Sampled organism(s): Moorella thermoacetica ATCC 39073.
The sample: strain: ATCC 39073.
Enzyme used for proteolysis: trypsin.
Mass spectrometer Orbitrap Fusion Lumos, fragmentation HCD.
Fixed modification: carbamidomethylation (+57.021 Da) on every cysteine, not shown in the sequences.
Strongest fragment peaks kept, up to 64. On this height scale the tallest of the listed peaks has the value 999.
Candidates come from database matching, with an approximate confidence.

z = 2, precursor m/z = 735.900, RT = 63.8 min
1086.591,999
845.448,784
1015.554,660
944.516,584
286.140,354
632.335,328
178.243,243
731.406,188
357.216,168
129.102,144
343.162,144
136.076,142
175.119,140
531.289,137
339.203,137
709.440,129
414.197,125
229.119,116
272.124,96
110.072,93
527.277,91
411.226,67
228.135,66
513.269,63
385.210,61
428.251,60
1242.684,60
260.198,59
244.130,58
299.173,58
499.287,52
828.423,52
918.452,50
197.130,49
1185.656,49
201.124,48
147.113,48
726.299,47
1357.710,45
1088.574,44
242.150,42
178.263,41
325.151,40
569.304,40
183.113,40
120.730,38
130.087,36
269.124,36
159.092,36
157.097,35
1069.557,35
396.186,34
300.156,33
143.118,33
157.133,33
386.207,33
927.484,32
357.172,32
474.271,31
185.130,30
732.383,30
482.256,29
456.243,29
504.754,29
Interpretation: LDGVAAVNVTGGLER - 99%
Molecular formula: C62H107N19O22
Calculated monoisotopic mass: 1469.7838 Da
Cleavages seen: 12 of 14
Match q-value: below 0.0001
Observed mass: 1469.785 Da
Residues the ladder does not order: G12-E14
Assignments:
129.10	internal GV-CO
157.10	internal GV
175.12	y1
201.12	a2
228.14	internal GVA
229.12	b2
242.15	internal VAA
272.12	internal DGV
286.14	b3
299.17	internal GVAA
300.16	internal GLE
343.16	internal DGVA
357.22	a4
385.21	b4
428.25	a5
456.24	b5
474.27	y4
499.29	a6
527.28	b6
531.29	y5
632.34	y6
731.41	y7
828.42	y8-NH3
845.45	y8
927.48	y9-NH3
944.52	y9
1015.55	y10
1069.56	y11-NH3
1086.59	y11
1185.66	y12
1242.68	y13
1357.71	y14